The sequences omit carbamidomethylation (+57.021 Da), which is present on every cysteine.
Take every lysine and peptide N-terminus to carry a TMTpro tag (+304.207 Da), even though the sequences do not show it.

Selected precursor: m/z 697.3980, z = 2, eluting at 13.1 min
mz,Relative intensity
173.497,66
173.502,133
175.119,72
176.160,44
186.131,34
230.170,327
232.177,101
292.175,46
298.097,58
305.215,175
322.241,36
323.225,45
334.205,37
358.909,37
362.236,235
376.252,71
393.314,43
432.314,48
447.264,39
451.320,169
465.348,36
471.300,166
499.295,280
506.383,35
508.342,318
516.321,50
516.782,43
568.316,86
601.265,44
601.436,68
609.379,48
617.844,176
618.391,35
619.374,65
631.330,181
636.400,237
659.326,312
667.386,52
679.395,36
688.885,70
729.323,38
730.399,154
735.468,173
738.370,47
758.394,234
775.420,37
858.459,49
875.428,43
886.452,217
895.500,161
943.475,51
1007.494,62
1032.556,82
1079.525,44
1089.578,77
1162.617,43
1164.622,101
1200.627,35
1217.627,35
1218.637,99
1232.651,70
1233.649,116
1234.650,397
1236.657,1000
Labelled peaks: 305.215 cleaved tag, 362.236 b1, 451.320 y1, 471.300 a2, 499.295 b2, 508.342 y2, 516.782 y6^2, 618.391 y3-18, 619.374 y3-17, 631.330 a3, 636.400 y3, 659.326 b3, 688.885 precursor-17^2, 730.399 a4, 735.468 y4, 758.394 b4, 858.459 a5, 886.452 b5, 895.500 y5, 943.475 b6, 1032.556 y6
Proposed peptides:
- GHCVQGK	0.99
Molecular formula: C47[13C]14H102N14[15N]4O16S | Theoretical neutral mass: 1392.7793 Da | Intensity explained: 45% | Bonds covered: 6 of 6 | Measured neutral mass: 1392.781 Da

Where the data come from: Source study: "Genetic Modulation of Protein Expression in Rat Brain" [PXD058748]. Biological source: Rattus norvegicus. Recorded for this sample: material: whole brain. Proteins were subjected to digestion with trypsin. Fragment spectra were generated by HCD and measured on Orbitrap Fusion.